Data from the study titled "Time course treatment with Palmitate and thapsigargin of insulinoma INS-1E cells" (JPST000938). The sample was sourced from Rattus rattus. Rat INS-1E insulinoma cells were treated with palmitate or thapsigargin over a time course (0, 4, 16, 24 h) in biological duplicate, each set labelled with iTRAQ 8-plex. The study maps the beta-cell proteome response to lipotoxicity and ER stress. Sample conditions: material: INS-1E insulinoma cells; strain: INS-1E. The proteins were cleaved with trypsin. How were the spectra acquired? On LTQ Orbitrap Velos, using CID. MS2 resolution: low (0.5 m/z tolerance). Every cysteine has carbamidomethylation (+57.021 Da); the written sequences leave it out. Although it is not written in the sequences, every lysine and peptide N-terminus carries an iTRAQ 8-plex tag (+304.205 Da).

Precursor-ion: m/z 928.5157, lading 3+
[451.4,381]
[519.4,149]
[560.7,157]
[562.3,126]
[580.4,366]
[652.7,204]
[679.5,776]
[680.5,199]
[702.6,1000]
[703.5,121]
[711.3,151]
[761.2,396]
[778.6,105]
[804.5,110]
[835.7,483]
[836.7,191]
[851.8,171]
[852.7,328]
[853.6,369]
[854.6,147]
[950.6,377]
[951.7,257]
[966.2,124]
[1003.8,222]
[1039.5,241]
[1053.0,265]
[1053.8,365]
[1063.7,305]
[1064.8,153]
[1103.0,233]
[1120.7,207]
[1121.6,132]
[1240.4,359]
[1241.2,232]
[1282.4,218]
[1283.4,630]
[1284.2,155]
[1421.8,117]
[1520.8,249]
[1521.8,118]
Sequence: TLSSCPAVDSVVSLLDGVVEK
Est. probability: 0.99
Formula: C107[13C]14H207N29[15N]2O40S
Explained intensity: 71%
Bonds covered: 13 of 20
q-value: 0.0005
Protein: E3 ubiquitin-protein transferase MAEA (Maea, Q5RKJ1)
Residues the ladder does not order: T1-L2, S3-C5, P6-V8, D9-V11
Peak assignments: 451.4 is y(1); 519.4 is b(2); 562.3 is y(2)-H2O; 580.4 is y(2); 679.5 is y(3); 680.5 is y(3) M+1; 702.6 is b(11)-H2O 2+; 711.3 is b(11) 2+; 761.2 is b(12) 2+; 778.6 is y(4); 804.5 is b(13) 2+; 835.7 is y(5); 836.7 is y(5) M+1; 853.6 is b(5); 854.6 is b(5) M+1; 950.6 is y(6); 951.7 is y(6) M+1; 966.2 is y(16) 2+ or b(16)-H2O 2+; 1003.8 is b(17) 2+; 1053.0 is b(18) 2+; 1063.7 is y(7); 1064.8 is y(7) M+1; 1103.0 is b(19) 2+; 1120.7 is b(8); 1121.6 is b(8) M+1; 1421.8 is b(11); 1520.8 is b(12); 1521.8 is b(12) M+1